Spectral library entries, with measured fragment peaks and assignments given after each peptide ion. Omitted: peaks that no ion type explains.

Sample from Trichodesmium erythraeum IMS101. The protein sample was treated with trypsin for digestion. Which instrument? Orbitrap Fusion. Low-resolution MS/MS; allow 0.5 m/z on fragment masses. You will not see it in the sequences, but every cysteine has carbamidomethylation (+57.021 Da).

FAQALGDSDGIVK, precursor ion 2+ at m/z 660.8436
#1 129.0 = 48.4% "y1-18"
#2 147.1 = 75.4% "y1"
#3 219.1 = 27.2% "b2"
#4 246.2 = 31.2% "y2"
#5 416.3 = 33.5% "y4"
#6 618.3 = 56.2% "y6"
#7 652.8 = 62.4% "parent-17^2+"
#8 790.3 = 100.0% "y8"
#9 791.3 = 42.7% "y8 13C"
#10 903.5 = 30.8% "y9"
#11 974.4 = 98.0% "y10"
#12 975.4 = 42.8% "y10 13C"
#13 1157.5 = 31.5% "b12-17"
Assignment confidence: confident

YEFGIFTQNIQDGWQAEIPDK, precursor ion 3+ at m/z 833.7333
#1 136.1 = 26.7% "Imm-Y"
#2 147.1 = 8.6% "y1"
#3 159.1 = 18.8% "Imm-W"
#4 244.0 = 9.1% "y2-18"
#5 262.1 = 16.3% "y2"
#6 265.1 = 16.9% "a2"
#7 293.1 = 17.5% "b2"
#8 341.2 = 13.3% "y3-18"
#9 359.2 = 100.0% "y3"
#10 360.2 = 20.0% "y3 13C"
#11 440.1 = 8.1% "b3"
#12 472.2 = 19.1% "y4"
#13 473.2 = 7.5% "y4 13C"
#14 497.2 = 11.6% "b4"
#15 582.3 = 14.2% "a5"
#16 598.2 = 9.1% "b10-18^2+"
#17 601.3 = 11.7% "y5"
#18 610.3 = 9.7% "b5"
#19 672.4 = 21.5% "y6"
#20 783.3 = 9.1% "y7-17"
#21 800.4 = 17.8% "y7"
#22 1043.5 = 7.8% "y9"
#23 1158.5 = 9.3% "y10"
Assignment confidence: confident

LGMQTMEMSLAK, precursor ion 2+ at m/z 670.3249
#1 147.1 = 50.5% "y1"
#2 218.2 = 34.9% "y2"
#3 331.2 = 41.6% "y3"
#4 418.2 = 38.0% "y4"
#5 514.2 = 34.1% "b5-17"
#6 531.3 = 42.6% "b5"
#7 549.3 = 61.8% "y5"
#8 678.3 = 57.9% "y6"
#9 809.3 = 91.9% "y7"
#10 910.4 = 100.0% "y8"
#11 1038.4 = 41.4% "y9"
#12 1226.4 = 34.0% "y11"
Assignment confidence: confident